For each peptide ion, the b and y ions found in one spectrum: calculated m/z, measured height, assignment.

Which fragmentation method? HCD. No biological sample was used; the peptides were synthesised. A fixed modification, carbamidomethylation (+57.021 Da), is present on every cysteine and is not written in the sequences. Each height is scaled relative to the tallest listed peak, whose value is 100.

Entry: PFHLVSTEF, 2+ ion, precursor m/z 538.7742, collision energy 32
166.086/100% [y1]
245.128/2% [b2]
248.139/1% [b4++]
295.129/5% [y2]
297.674/8% [b5++]
341.190/4% [b6++]
382.187/34% [b3]
391.713/2% [b7++]
396.177/1% [y3]
456.235/1% [b8++]
483.209/2% [y4]
495.271/46% [b4]
594.340/40% [b5]
681.372/13% [b6]
782.420/9% [b7]
911.462/14% [b8]

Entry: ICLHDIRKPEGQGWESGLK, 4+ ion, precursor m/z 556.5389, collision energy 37
147.113/100% [y1]
159.113/4% [y3++]
260.197/24% [y2]
274.122/56% [b2]
317.218/35% [y3]
360.190/3% [y6++]
387.206/8% [b3]
404.250/96% [y4]
524.265/10% [b4]
528.955/24% [y14+++]
533.293/69% [y5]
567.297/4% [y15+++]
594.288/6% [y11++]
607.302/27% [b15+++]
612.983/63% [y16+++]
631.837/4% [b10++]
639.292/45% [b5]
650.678/16% [y17+++]
658.336/5% [y12++]
660.348/9% [b11++]
704.021/39% [y18+++]
719.372/25% [y6]
724.377/13% [b12++]
736.386/11% [y13++]
752.376/5% [b6]
752.888/13% [b13++]
776.394/65% [y7]
792.928/43% [y14++]
845.928/24% [b14++]
850.442/50% [y15++]
908.477/9% [b7]
910.449/12% [b15++]
918.971/27% [y16++]
961.474/17% [y9]
982.476/7% [b17++]
1090.516/3% [y10]
1187.569/8% [y11]
1819.891/3% [b15]

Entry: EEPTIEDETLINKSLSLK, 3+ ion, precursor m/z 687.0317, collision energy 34
147.113/65% [y1]
259.092/44% [b2]
260.197/22% [y2]
338.224/3% [y6++]
347.229/39% [y3]
395.245/14% [y7++]
451.787/14% [y8++]
460.313/16% [y4]
508.329/6% [y9++]
547.345/54% [y5]
558.853/21% [y10++]
623.374/20% [y11++]
675.440/27% [y6]
680.888/33% [y12++]
745.409/88% [y13++]
789.483/100% [y7]
801.951/72% [y14++]
852.475/56% [y15++]
900.449/12% [b16++]
901.001/55% [y16++]
902.567/75% [y8]
1015.651/32% [y9]
1116.699/28% [y10]
1245.741/13% [y11]
1360.768/21% [y12]
1489.811/17% [y13]
1602.895/5% [y14]

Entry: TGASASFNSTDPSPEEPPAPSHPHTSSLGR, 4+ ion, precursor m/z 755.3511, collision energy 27
159.076/2% [b2]
175.119/1% [y1]
230.114/2% [b3]
317.146/2% [b4]
388.183/1% [b5]
427.728/5% [y8++]
448.565/2% [y13+++]
480.916/37% [y14+++]
496.257/1% [y9++]
519.289/1% [y5]
523.930/1% [y15+++]
588.299/11% [y11++]
599.296/40% [y17+++]
620.336/2% [y6]
622.283/2% [b7]
623.818/2% [y12++]
628.306/1% [y18+++]
660.657/9% [y19+++]
672.344/20% [y13++]
699.000/1% [y20+++]
720.871/100% [y14++]
736.326/3% [b8]
757.395/1% [y7]
785.392/8% [y15++]
799.707/1% [y23+++]
800.356/1% [b24+++]
823.358/1% [b9]
849.913/4% [y16++]
854.448/5% [y8]
898.440/23% [y17++]
901.420/1% [y26+++]
924.406/1% [b10]
941.956/3% [y18++]
990.482/5% [y19++]
991.507/4% [y9]
1039.433/13% [b11]
1078.539/1% [y10]
1175.592/2% [y11]
1223.517/10% [b13]
1440.734/1% [y14]
1449.613/1% [b15]
1578.655/2% [b16]

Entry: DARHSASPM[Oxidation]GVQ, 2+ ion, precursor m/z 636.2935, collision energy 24
147.076/23% [y1]
246.145/3% [y2]
343.172/4% [b3]
480.231/4% [b4]
485.214/7% [b9++]
513.725/29% [b10++]
547.254/27% [y5]
563.259/100% [b11++]
567.263/4% [b5]
578.780/14% [y11++]
634.286/12% [y6]
638.300/18% [b6]
725.333/24% [b7]
969.421/6% [b9]
1026.442/4% [b10]
1125.511/11% [b11]

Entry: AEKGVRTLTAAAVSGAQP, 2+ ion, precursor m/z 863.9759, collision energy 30
116.071/11% [y1]
201.087/7% [b2]
244.129/22% [y2]
315.166/12% [y3]
386.203/7% [b4]
459.220/9% [y5]
549.817/21% [b11++]
585.336/100% [b12++]
634.870/53% [b13++]
641.373/6% [b6]
678.386/26% [b14++]
706.896/32% [b15++]
742.415/40% [b16++]
742.421/40% [b7]
806.444/67% [b17++]
855.505/13% [b8]
1027.589/12% [b10]
1098.627/27% [b11]
1169.664/41% [b12]
1268.732/66% [b13]
1355.764/12% [b14]
1412.786/6% [b15]
1483.823/27% [b16]

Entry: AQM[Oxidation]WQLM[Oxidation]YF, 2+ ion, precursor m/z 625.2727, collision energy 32
166.086/100% [y1]
200.103/41% [b2]
329.150/90% [y2]
347.138/48% [b3]
533.218/12% [b4]
661.276/45% [b5]
774.360/53% [b6]

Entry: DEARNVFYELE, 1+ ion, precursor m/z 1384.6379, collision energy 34
148.060/15% [y1]
245.077/61% [b2]
261.145/23% [y2]
316.114/32% [b3]
472.215/100% [b4]
586.258/47% [b5]
685.326/24% [b6]
832.395/28% [b7]
995.458/14% [b8]
1140.568/75% [y9]
1269.611/29% [y10]

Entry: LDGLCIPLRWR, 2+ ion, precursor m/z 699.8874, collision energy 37
175.119/15% [y1]
229.118/7% [b2]
286.140/23% [b3]
361.198/7% [y2]
364.222/7% [y5++]
399.224/4% [b4]
420.764/4% [y6++]
500.779/4% [y7++]
517.299/1% [y3]
557.321/2% [y8++]
559.254/4% [b5]
585.832/100% [y9++]
630.383/1% [y4]
643.345/6% [y10++]
672.339/1% [b6]
727.436/18% [y5]
840.520/3% [y6]
1000.551/5% [y7]
1038.576/3% [b9]
1224.656/1% [b10]